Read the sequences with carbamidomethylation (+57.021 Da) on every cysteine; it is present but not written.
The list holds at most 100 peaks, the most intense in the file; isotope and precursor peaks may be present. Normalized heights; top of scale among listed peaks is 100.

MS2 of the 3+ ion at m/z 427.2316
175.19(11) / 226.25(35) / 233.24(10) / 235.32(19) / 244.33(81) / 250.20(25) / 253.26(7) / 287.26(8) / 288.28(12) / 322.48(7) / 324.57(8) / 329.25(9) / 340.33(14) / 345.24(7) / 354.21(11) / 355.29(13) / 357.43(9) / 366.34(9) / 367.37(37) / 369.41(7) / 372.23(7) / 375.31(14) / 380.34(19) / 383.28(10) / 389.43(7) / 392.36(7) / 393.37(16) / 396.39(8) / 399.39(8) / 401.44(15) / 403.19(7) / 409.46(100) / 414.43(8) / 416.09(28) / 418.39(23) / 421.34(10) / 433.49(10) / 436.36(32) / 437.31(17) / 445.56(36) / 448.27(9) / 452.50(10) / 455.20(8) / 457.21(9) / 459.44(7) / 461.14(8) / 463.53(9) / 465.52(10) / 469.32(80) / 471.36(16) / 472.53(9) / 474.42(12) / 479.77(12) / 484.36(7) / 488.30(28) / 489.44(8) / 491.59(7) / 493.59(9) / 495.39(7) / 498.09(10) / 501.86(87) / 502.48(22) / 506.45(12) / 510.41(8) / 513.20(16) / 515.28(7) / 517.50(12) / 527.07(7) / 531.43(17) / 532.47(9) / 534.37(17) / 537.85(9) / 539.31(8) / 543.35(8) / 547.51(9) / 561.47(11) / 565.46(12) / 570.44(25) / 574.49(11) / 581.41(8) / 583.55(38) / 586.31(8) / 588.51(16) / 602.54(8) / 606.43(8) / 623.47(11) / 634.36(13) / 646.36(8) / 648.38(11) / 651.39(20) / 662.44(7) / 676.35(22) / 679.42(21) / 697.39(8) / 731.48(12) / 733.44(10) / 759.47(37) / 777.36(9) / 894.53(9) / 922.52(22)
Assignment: NYLRYTPQPK
Confidence: 99%
Could also be: none found
PTMs: none
Molecular formula: C59H90N16O16
Monoisotopic mass: 1278.6721 Da
Precursor mass error: +0.7 ppm
Explained intensity: 29%
Cleavages seen: 8 of 9
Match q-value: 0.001
Taxon: Pogona vitticeps
Neutral mass: 1278.673 Da
Identified fragments: 226.25 -> y2-H2O, 244.33 -> y2, 250.20 -> a2, 367.37 -> y6 2+, 372.23 -> y3, 445.56 -> y7 2+, 469.32 -> y4, 501.86 -> y8 2+, 547.51 -> b4, 570.44 -> y5, 583.55 -> y9 2+, 733.44 -> y6

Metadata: Species of origin: Pogona vitticeps. The study profiles transcriptome and proteome changes across the hibernation season in a reptile, the central bearded dragon. Brain, heart and skeletal muscle were taken from three male animals per time point; proteomics compared late hibernation with 2 months post-arousal using label-free quantification. The proteins underwent trypsin digestion. Instrument | Orbitrap Fusion Lumos. Fragment tolerance: 0.5 m/z.